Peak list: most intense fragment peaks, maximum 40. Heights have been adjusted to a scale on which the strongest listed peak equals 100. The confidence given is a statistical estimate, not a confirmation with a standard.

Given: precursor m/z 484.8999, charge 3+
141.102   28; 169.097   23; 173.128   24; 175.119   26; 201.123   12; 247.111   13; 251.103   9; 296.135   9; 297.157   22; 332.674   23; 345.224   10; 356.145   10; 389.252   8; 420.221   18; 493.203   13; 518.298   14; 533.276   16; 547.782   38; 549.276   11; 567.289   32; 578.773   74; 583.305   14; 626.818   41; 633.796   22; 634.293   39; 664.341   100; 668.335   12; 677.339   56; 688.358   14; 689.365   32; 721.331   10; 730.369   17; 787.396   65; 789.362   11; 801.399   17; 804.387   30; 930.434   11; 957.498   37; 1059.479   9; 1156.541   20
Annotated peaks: [(664.34, "y6"), (578.77, "y10++"), (567.29, "y5"), (141.10, "a2"), (175.12, "y1"), (332.67, "y6++"), (169.10, "b2"), (633.80, "y11-H2O++"), (297.16, "b3"), (1156.54, "y10"), (420.22, "y4"), (801.40, "y7"), (493.20, "int PQ(+0.98)EH"), (930.43, "y8"), (549.28, "y5-H2O"), (789.36, "b7"), (356.15, "int PQ(+0.98)E"), (1059.48, "y9")]
Possible peptides:
1. PAQPQ(+0.98)EHPFASSR (almost certain)
Mods: deamidation on Q5
Elemental formula: C63H93N19O21
Monoisotopic mass: 1451.6793 Da
Error: -1.0 ppm
Bonds covered: 9 of 12
Neutral mass: 1451.678 Da
Residues whose order the peaks leave open: P1-A2, A10-S12

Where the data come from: Derived from Homo sapiens. The sample: run type: fraction series; strain: Jurkat; material: cell lysate; extract: ubiquitinated peptides (COFRADIC enrichment); method: Q Exactive. Proteolysis was carried out with trypsin. Peptide fragmentation: HCD.